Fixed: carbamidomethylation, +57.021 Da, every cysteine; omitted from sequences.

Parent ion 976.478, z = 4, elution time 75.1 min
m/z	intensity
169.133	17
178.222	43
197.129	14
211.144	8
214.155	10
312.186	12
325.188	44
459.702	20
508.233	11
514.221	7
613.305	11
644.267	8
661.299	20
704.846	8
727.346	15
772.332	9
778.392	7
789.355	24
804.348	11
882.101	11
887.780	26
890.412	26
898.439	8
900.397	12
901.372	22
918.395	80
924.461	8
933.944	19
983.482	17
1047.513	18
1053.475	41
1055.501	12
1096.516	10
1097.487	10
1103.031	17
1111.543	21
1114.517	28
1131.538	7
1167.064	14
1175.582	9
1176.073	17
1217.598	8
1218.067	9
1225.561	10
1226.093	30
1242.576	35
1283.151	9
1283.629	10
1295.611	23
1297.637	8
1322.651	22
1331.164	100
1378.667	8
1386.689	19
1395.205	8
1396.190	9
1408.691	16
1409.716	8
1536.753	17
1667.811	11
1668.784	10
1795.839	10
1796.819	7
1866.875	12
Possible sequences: {"NPSTNFQEPVQPLTQQQVAQMQLK[+114.0429]YYNSDVHR": 0.98}
Mods: a diglycine remnant of ubiquitin on K24
Chemical formula: C169H260N50O55S
Monoisotopic mass: 3901.8806 Da
Backbone bonds with an ion: 21 of 31
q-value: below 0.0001
Protein match: Spermidine synthase (SRM, P19623)
Organism: Homo sapiens
Order not fixed by the main ion series: N1-N5, P9-V10, P12-L13, S28-R32
Peaks accounted for: internal-PV-CO = 169.133 | internal-PV = 197.129 | internal-PL = 211.144 | internal-PVQ = 325.188 | b5 = 514.221 | y5 = 613.305 | b6-NH3 = 644.267 | b6 = 661.299 | y10^2 = 704.846 | y6 = 727.346 | b7-NH3 = 772.332 | b7 = 789.355 | y21^3 = 887.780 | y7 = 890.412 | y13^2 = 898.439 | b8-NH3 = 901.372 | b8 = 918.395 | y14^2 = 933.944 | y15^2 = 983.482 | y16^2 = 1047.513 | y8 = 1053.475 | b10-H2O = 1096.516 | b10-NH3 = 1097.487 | y17-NH3^2 = 1103.031 | y17^2 = 1111.543 | b10 = 1114.517 | y18-NH3^2 = 1167.064 | y18^2 = 1175.582 | y18^2 iso1 = 1176.073 | b11-NH3 = 1225.561 | y19^2 = 1226.093 | b11 = 1242.576 | y9 = 1295.611 | y21-NH3^2 = 1322.651 | y21^2 = 1331.164 | y22-NH3^2 = 1386.689 | y22^2 = 1395.205 | y10 = 1408.691 | y11 = 1536.753 | y12 = 1667.811 | y13 = 1795.839 | y14 = 1866.875

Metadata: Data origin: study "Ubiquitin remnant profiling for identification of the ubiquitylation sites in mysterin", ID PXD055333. The origin of the sample is Homo sapiens. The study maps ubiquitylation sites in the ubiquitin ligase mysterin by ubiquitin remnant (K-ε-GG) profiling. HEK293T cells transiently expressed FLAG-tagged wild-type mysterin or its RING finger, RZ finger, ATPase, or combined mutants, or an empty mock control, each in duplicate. The sample: strain: HEK293T; material: cells; genotype: mysterin wild type overexpression; extract: K-ε-GG ubiquitin remnant peptide enrichment. Digestion: trypsin. Measured on Orbitrap Fusion Lumos (HCD).